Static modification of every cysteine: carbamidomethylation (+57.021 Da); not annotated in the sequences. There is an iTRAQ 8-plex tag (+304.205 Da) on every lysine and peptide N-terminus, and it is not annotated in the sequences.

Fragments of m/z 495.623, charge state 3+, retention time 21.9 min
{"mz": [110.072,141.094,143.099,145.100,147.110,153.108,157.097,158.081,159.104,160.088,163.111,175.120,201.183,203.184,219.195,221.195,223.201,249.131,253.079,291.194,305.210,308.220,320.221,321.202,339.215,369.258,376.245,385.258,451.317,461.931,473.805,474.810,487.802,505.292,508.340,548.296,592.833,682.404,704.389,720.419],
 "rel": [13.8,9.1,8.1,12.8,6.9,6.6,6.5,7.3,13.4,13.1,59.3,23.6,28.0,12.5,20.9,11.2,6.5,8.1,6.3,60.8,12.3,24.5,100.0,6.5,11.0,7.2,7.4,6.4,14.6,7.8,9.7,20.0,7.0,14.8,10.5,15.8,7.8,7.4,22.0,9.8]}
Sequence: GADVGVSSGK
Confidence: 85%
Alternatives: anything else [15%]
Matched intensity: 11%
Cleavages seen: 5 of 9
Organism: Penaeus vannamei
Neutral mass: 1483.847 Da
Annotated peaks:
- y1, 451.317
- y2, 508.340
- b3, 548.296
- y4, 682.404
- b5, 704.389

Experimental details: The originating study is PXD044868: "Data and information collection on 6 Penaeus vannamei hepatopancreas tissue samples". Sample origin: Penaeus vannamei. The digesting enzyme was trypsin. Instrument of acquisition: Q Exactive HF.